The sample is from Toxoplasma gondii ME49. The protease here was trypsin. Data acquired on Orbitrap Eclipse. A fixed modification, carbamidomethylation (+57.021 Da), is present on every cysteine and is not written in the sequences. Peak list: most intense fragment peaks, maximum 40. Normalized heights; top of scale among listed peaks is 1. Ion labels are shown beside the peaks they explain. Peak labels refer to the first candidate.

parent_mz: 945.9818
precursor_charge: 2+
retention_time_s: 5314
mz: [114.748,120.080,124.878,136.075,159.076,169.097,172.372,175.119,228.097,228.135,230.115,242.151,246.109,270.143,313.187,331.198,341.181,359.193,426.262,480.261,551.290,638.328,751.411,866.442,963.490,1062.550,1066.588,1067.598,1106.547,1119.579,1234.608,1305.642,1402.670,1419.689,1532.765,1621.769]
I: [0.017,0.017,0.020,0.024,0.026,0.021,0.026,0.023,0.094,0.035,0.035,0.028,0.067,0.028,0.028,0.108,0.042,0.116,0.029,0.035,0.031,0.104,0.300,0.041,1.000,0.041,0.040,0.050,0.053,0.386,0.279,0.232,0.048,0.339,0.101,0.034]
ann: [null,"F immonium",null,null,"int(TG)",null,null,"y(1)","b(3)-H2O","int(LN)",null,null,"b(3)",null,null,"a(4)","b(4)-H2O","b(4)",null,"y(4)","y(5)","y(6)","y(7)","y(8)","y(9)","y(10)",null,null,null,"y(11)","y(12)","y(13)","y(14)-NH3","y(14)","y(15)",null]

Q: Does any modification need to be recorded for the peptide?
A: No, none to report.

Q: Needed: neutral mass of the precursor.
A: 1889.949 Da, which is the difference m/z − 1.00728 multiplied by 2.

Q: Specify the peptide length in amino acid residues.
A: Residue count: 19.

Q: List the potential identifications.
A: STGLLNADGVPDISAGFTR
Confidence in the match: 0.99

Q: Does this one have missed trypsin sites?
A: No, none.

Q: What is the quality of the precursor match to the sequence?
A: From the calculated m/z, 945.9814, an error of +0.4 ppm follows.

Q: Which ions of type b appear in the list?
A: b3 and b4.